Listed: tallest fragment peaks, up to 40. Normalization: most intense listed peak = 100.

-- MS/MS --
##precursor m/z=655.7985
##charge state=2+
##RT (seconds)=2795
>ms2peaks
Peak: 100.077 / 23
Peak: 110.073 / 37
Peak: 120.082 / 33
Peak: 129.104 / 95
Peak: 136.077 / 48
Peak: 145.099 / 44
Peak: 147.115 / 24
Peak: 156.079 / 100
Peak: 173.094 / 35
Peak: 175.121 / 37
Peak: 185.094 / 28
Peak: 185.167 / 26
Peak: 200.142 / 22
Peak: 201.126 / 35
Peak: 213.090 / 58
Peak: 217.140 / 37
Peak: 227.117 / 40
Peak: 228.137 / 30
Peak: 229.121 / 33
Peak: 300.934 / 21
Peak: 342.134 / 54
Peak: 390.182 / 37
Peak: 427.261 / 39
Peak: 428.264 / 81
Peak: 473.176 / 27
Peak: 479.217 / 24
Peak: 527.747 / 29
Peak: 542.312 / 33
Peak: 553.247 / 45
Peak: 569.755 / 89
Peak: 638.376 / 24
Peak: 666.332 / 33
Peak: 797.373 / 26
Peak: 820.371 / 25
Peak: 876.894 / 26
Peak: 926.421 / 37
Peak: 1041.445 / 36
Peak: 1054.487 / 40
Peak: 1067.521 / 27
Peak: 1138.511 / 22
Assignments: {"156.079": "y1 +H", "227.117": "y2 +A", "390.182": "y3 +Y", "553.247": "y4 +Y", "666.332": "y5 +L", "797.373": "y6 +M", "926.421": "y7 +E", "1041.445": "y8 +D", "1138.511": "y9 +P", "569.755": "y9++", "173.094": "b2 +AT", "145.099": "a2", "342.134": "PDE internal", "473.176": "PDEM internal", "110.073": "immonium H", "136.077": "immonium Y"}
Candidates:
#1 ATPDEMLYYAH, probability 99%
Molecular formula: C59H83N13O19S
Theoretical neutral mass: 1309.5649 Da
Error: +13.4 ppm
Explained intensity: 45%
Bond coverage: 9 of 10
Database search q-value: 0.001
Precursor neutral mass: 1309.582 Da
Cleavage: one end was not made by the enzyme

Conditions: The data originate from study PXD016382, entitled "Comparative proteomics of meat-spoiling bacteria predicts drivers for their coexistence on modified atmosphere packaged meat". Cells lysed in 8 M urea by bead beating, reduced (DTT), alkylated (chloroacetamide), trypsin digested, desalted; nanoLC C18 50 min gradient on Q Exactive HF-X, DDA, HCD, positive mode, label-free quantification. The sample: material: bacterial cells; medium: meat simulation medium; time: exponential growth phase. Proteins were proteolysed with trypsin. Fragmentation by HCD; spectra measured on Q Exactive HF-X.